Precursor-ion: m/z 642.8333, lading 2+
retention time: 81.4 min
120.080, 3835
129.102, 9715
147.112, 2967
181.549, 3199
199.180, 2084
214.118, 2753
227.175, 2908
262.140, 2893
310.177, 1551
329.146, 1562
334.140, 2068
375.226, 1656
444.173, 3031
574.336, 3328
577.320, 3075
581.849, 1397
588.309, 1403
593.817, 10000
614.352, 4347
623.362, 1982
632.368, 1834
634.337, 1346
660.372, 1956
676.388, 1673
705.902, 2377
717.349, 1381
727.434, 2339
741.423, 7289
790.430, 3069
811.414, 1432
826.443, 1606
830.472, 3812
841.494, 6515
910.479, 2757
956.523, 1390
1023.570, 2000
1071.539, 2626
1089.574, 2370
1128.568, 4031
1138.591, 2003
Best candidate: [Carbamidomethyl]-VGDDPAVWQLK (85%)
PTMs: carbamidomethylation on the N-terminus; Elemental formula: C58H89N15O18; Precursor mass error: +0.8 ppm; Explained intensity: 32%; Backbone bonds with an ion: 6 of 10; Measured neutral mass: 1283.652 Da; Order not fixed by the main ion series: P5-V7, W8-L10
Peak identities: y1 = 147.11; y4 = 574.34; y7 = 841.49; y8 = 956.52; y9 = 1071.54; y10 = 1128.57; b2 = 214.12; b3 = 329.15; b4 = 444.17; a1 = 129.10

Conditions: Taxon: Mus musculus. Sample conditions: strain: immortalized bone-marrow-derived macrophages (iBMDM); material: cells; genotype: wild type; treatment: Pam3CSK4 priming then transfected Kdo2-lipid A (double stimulation); time: 6 h priming then 24 h transfection. Digestion enzyme: trypsin. Acquisition details: instrument LTQ Orbitrap Elite, fragmentation HCD.